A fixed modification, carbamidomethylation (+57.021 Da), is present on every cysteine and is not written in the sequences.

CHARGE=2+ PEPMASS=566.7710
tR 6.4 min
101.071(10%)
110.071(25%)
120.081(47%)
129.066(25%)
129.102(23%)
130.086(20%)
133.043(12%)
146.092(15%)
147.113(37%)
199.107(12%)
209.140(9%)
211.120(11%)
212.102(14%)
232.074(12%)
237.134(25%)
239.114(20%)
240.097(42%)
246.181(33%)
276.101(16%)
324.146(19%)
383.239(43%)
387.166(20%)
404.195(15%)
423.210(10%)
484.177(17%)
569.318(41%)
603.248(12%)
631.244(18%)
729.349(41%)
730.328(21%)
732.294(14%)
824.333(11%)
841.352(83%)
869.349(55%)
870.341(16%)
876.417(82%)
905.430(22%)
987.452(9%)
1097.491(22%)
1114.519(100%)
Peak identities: 147.113 (y1 +K), 246.181 (y2 +V), 383.239 (y3 +H), 569.318 (y4 +W), 729.349 (y5 +C), 876.417 (y6 +F), 404.195 (b3 +QQF), 129.102 (y1-H2O), 130.086 (y1-NH3), 987.452 (y7-NH3), 239.114 (b2-H2O), 240.097 (b2-NH3), 387.166 (b3-NH3), 732.294 (b5-H2O), 869.349 (b6-H2O), 870.341 (b6-NH3), 101.071 (a1), 209.140 (int. HV-CO), 237.134 (int. HV), 324.146 (int. WH), 423.210 (int. WHV), 484.177 (int. CWH), 631.244 (int. FCWH), 110.071 (immonium H), 120.081 (immonium F), 133.043 (immonium C(cam))
Best hit: QQFCWHVK
Certainty: confident
PTMs: only the fixed ones
Monoisotopic mass: 1131.5284 Da
Intensity explained: 65%
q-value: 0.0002
Observed mass: 1131.527 Da

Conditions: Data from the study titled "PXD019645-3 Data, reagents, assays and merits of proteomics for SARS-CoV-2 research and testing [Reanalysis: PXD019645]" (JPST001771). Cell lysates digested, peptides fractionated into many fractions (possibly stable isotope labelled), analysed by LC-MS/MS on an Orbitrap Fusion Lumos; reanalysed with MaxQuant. Conditions of this sample: material: cells. Cleaved with trypsin. Measurements were performed with Orbitrap Fusion Lumos as the instrument.